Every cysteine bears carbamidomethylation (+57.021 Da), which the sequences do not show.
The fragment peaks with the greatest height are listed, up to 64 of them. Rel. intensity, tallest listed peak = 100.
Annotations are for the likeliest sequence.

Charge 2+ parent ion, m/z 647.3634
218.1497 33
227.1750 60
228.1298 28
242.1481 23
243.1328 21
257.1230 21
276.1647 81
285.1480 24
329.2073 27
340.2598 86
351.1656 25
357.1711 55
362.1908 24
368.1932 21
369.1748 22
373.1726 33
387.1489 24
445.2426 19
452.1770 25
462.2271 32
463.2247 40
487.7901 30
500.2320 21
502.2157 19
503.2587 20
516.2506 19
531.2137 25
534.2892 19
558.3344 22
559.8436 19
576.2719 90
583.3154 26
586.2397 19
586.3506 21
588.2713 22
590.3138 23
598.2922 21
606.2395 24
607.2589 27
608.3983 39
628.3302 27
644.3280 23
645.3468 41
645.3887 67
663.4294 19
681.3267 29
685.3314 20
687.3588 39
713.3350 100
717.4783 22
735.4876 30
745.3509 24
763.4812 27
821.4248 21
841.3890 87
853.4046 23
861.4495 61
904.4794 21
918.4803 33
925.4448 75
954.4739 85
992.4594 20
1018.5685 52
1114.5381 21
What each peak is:
* 276.16 = y2 +TR
* 576.27 = y5 +GQD
* 713.34 = y6 +H
* 357.17 = y6(2+)
* 841.39 = y7 +Q
* 954.47 = y8 +L
* 534.29 = y9(2+) +I
* 227.18 = b2 +LL
* 340.26 = b3 +I
* 1018.57 = b9
Proposed peptide: LLILQHGQDTR
Estimated probability: 0.90
Alternative assignments: none close
Modifications: none
Monoisotopic mass: 1292.7201 Da
Share of listed intensity explained: 33%
Bond coverage: 6 of 10
Order not shown by the fragments: G7-D9, T10-R11

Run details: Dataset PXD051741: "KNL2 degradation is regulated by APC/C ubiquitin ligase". Taxon: Arabidopsis thaliana. Sample conditions: extract: IgG bead affinity purification, in-gel tryptic digest. Digestion: trypsin. Acquisition was done on maXis.